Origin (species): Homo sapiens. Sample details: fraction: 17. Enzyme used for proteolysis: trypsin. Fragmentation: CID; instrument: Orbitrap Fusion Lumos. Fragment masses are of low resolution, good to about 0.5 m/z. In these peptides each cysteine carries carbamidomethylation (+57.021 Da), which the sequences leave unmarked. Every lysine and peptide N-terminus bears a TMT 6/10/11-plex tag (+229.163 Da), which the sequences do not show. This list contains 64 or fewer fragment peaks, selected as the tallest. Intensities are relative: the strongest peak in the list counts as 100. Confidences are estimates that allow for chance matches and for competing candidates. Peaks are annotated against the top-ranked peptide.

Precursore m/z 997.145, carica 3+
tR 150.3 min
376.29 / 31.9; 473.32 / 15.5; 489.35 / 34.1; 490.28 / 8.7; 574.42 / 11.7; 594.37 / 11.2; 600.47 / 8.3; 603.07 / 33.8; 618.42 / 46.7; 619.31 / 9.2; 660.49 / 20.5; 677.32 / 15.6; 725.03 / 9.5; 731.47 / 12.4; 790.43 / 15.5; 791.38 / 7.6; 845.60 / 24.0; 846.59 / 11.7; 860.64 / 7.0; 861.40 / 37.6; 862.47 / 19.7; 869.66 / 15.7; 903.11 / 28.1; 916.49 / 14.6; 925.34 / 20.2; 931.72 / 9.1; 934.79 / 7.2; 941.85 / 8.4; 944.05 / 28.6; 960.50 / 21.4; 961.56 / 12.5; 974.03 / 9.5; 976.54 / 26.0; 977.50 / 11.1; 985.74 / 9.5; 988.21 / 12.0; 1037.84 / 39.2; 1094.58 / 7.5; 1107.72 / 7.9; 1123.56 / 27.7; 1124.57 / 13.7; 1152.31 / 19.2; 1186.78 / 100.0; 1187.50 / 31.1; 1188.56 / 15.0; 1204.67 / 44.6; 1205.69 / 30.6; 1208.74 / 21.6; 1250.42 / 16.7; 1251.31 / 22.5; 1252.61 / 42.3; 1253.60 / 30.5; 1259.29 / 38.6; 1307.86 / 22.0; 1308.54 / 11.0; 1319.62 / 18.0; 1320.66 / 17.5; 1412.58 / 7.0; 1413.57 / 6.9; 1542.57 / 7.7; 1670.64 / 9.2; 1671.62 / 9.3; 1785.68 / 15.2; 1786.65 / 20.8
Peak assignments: 376.29 y1; 489.35 y2; 490.28 y2 isotope; 600.47 y3-H2O; 603.07 y8++; 618.42 y3; 619.31 y3 isotope; 660.49 y9++; 677.32 b4; 725.03 y10++; 731.47 y4; 790.43 b5; 791.38 b5 isotope; 845.60 y5; 846.59 y5 isotope; 860.64 y12-H2O++; 861.40 b6; 862.47 b6 isotope; 869.66 y12++; 941.85 b14++; 960.50 y6; 961.56 y6 isotope; 976.54 b7; 977.50 b7 isotope; 1107.72 y7; 1123.56 b8; 1124.57 b8 isotope; 1186.78 b18++; 1204.67 y8; 1205.69 y8 isotope; 1251.31 b19++; 1252.61 b9; 1253.60 b9 isotope; 1307.86 b20++; 1319.62 y9; 1320.66 y9 isotope; 1412.58 b10; 1413.57 b10 isotope; 1670.64 b12; 1671.62 b12 isotope; 1785.68 b13; 1786.65 b13 isotope
ID: ADFNLADFECEEDPFDNLELK (prob. 99%)
Chemical formula: C127[13C]8H199N27[15N]2O45S; Matched intensity: 70%; Cleavages seen: 17 of 20; Species: Homo sapiens; Precursor neutral mass: 2988.413 Da